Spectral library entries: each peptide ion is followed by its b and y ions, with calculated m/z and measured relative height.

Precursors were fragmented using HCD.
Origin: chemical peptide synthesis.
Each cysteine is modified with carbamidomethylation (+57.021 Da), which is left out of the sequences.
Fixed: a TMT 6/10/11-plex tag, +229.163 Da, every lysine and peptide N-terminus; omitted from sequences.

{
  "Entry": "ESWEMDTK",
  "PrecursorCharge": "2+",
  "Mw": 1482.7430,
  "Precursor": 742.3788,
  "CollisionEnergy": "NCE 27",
  "msms": [[359.213,34,"b1"],[376.276,12,"y1"],[446.245,17,"b2"],[477.323,100,"y2"],[592.350,10,"y3"],[632.324,10,"b3"],[723.391,18,"y4"],[761.367,18,"b4"],[852.433,8,"y5"],[892.407,5,"b5"],[1007.434,37,"b6"],[1038.513,6,"y6"],[1108.482,2,"b7"],[1125.545,11,"y7"]]
}

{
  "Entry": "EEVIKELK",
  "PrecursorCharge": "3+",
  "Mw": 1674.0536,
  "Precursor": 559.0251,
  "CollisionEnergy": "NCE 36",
  "msms": [[359.213,67,"b1"],[376.276,100,"y1"],[488.255,100,"b2"],[488.334,33,"y4^2+"],[489.360,67,"y2"],[529.337,33,"b5^2+"],[544.876,67,"y5^2+"],[587.324,67,"b3"],[593.858,100,"b6^2+"],[594.410,67,"y6^2+"],[618.402,67,"y3"],[650.400,67,"b7^2+"],[658.931,100,"y7^2+"],[700.408,33,"b4"]]
}

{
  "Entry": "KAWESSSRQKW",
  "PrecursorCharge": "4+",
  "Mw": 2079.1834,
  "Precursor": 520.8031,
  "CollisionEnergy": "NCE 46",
  "msms": [[205.097,11,"y1"],[294.218,27,"b1^2+"],[329.736,32,"b2^2+"],[422.776,53,"b3^2+"],[464.266,9,"b8^3+"],[487.297,100,"b4^2+"],[530.813,49,"b5^2+"],[554.309,31,"y7^2+"],[562.355,63,"y2"],[574.329,33,"b6^2+"],[587.428,19,"b1"],[617.845,22,"b7^2+"],[618.830,28,"y8^2+"],[690.414,39,"y3"],[711.870,9,"y9^2+"],[747.389,20,"y10^2+"],[759.925,8,"b9^2+"],[1107.611,13,"y7"],[1236.653,13,"y8"],[1422.733,11,"y9"],[1493.770,12,"y10"]]
}

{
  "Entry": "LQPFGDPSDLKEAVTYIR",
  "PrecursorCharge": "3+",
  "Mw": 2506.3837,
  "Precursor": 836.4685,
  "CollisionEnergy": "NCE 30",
  "msms": [[175.119,15,"y1"],[288.203,15,"y2"],[343.254,20,"b1"],[471.313,29,"b2"],[552.314,4,"y4"],[661.406,27,"y9^2+"],[715.434,2,"b4"],[722.420,4,"y6"],[772.456,4,"b5"],[810.962,100,"y12^2+"],[828.972,4,"b11^2+"],[851.462,4,"y7"],[887.482,51,"b6"],[893.493,4,"b12^2+"],[896.986,2,"y14^2+"],[929.012,4,"b13^2+"],[978.546,2,"b14^2+"],[1019.046,20,"y16^2+"],[1029.070,2,"b15^2+"],[1083.076,4,"y17^2+"],[1110.601,4,"b16^2+"],[1167.143,4,"b17^2+"],[1186.594,9,"b9"],[1620.916,4,"y12"]]
}

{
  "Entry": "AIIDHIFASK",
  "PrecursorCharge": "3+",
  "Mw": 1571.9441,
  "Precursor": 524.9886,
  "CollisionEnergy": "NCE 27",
  "msms": [[376.276,4,"y1"],[390.234,100,"b5^2+"],[397.752,2,"y5^2+"],[446.776,51,"b6^2+"],[463.308,19,"y2"],[466.282,3,"y6^2+"],[520.311,24,"b7^2+"],[527.375,1,"b3"],[534.345,33,"y3"],[555.829,12,"b8^2+"],[599.345,2,"b9^2+"],[642.402,21,"b4"],[681.413,72,"y4"],[779.461,16,"b5"],[794.497,7,"y5"]]
}

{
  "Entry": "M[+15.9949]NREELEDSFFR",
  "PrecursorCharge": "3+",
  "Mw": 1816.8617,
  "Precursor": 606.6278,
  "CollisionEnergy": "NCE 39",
  "msms": [[175.119,77,"y1"],[322.187,13,"y2"],[377.206,3,"b1"],[469.256,10,"y3"],[556.288,100,"y4"],[631.798,20,"b8^2+"],[671.315,40,"y5"],[675.314,7,"b9^2+"],[721.339,30,"y11^2+"],[748.848,10,"b10^2+"],[776.392,3,"b4"],[800.357,57,"y6"],[913.441,23,"y7"],[1042.484,13,"y8"],[1171.527,7,"y9"]]
}

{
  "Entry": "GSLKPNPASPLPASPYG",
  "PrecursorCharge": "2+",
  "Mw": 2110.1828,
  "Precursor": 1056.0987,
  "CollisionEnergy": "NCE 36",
  "msms": [[239.103,26,"y2"],[287.192,3,"b1"],[336.155,100,"y3"],[374.224,5,"b2"],[423.187,30,"y4"],[487.308,9,"b3"],[591.277,32,"y6"],[612.379,45,"b8^2+"],[655.895,92,"b9^2+"],[704.422,10,"b10^2+"],[760.964,52,"b11^2+"],[801.414,3,"y8"],[809.490,2,"b12^2+"],[844.566,59,"b4"],[845.009,8,"b13^2+"],[888.525,4,"b14^2+"],[941.618,1,"b5"],[1055.661,29,"b6"],[1152.714,3,"b7"],[1223.751,12,"b8"],[1310.783,16,"b9"],[1407.836,1,"b10"],[1520.920,8,"b11"]]
}

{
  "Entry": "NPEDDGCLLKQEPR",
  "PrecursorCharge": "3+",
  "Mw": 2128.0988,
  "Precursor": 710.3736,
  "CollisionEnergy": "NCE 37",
  "msms": [[175.119,18,"y1"],[272.172,100,"y2"],[344.213,64,"b1"],[401.214,3,"y3"],[441.266,2,"b2"],[443.769,2,"y5^2+"],[500.311,2,"y6^2+"],[529.273,6,"y4"],[556.853,4,"y7^2+"],[570.308,8,"b3"],[636.868,2,"y8^2+"],[665.379,56,"y9^2+"],[685.335,24,"b4"],[722.893,24,"y10^2+"],[780.406,5,"y11^2+"],[800.362,33,"b5"],[800.924,11,"b10^2+"],[844.927,2,"y12^2+"],[857.384,8,"b6"],[864.953,10,"b11^2+"],[886.531,7,"y5"],[893.454,45,"y13^2+"],[929.474,35,"b12^2+"],[978.001,11,"b13^2+"],[999.615,4,"y6"],[1017.414,11,"b7"],[1112.699,2,"y7"],[1130.499,6,"b8"],[1243.583,2,"b9"],[1329.751,3,"y9"]]
}

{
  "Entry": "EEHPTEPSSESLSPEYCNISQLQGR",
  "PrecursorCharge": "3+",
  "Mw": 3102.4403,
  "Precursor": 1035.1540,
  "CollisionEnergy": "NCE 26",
  "msms": [[175.119,1,"y1"],[232.140,15,"y2"],[359.213,2,"b1"],[360.199,12,"y3"],[412.211,2,"b5^2+"],[473.283,11,"y4"],[476.732,14,"b6^2+"],[488.255,3,"b2"],[525.259,4,"b7^2+"],[568.775,6,"b8^2+"],[601.342,7,"y5"],[612.291,4,"b9^2+"],[619.801,2,"y10^2+"],[625.314,30,"b3"],[676.812,29,"b10^2+"],[688.374,30,"y6"],[720.328,52,"b11^2+"],[732.849,72,"y12^2+"],[776.365,23,"y13^2+"],[776.870,52,"b12^2+"],[801.458,7,"y7"],[820.386,100,"b13^2+"],[823.415,5,"b5"],[868.912,3,"b14^2+"],[876.423,2,"y15^2+"],[915.501,12,"y8"],[933.434,15,"b15^2+"],[952.457,34,"b6"],[1014.965,6,"b16^2+"],[1075.531,15,"y9"],[1076.502,16,"y19^2+"],[1094.981,2,"b17^2+"],[1152.002,8,"b18^2+"],[1208.544,10,"b19^2+"],[1238.595,11,"y10"],[1240.074,4,"y22^2+"],[1252.060,3,"b20^2+"],[1316.090,2,"b21^2+"],[1352.617,4,"b10"],[1367.637,4,"y11"],[1372.632,2,"b22^2+"],[1373.125,2,"y24^2+"],[1436.661,4,"b23^2+"],[1439.649,2,"b11"],[1464.690,42,"y12"],[1551.722,17,"y13"],[1552.733,14,"b12"],[1639.765,5,"b13"]]
}

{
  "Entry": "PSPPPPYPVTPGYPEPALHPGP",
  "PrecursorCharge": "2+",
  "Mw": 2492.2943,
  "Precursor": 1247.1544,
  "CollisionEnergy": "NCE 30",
  "msms": [[116.071,4,"y1"],[173.092,3,"y2"],[270.145,43,"y3"],[407.204,26,"y4"],[414.255,100,"b2"],[511.308,11,"b3"],[520.288,5,"y5"],[608.361,9,"b4"],[688.378,36,"y7"],[914.473,21,"y9"],[943.478,18,"y18^2+"],[965.529,55,"b7"],[992.004,10,"y19^2+"],[1040.531,73,"y20^2+"],[1077.536,4,"y10"],[1112.586,94,"b19^2+"],[1161.651,33,"b9"],[1189.623,21,"b21^2+"],[1231.611,32,"y12"],[1262.698,67,"b10"],[1416.772,5,"b12"],[1528.779,13,"y15"],[1579.836,30,"b13"],[1805.931,9,"b15"]]
}

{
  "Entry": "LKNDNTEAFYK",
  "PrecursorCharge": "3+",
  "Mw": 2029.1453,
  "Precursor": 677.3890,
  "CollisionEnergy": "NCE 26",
  "msms": [[376.276,21,"y1"],[465.295,100,"b4^2+"],[522.316,14,"b5^2+"],[539.339,30,"y2"],[572.840,20,"b6^2+"],[637.361,65,"b7^2+"],[672.880,48,"b8^2+"],[686.407,26,"y3"],[746.414,40,"b9^2+"],[757.445,27,"y4"],[844.456,8,"y10^2+"],[886.487,14,"y5"],[1101.578,35,"y7"]]
}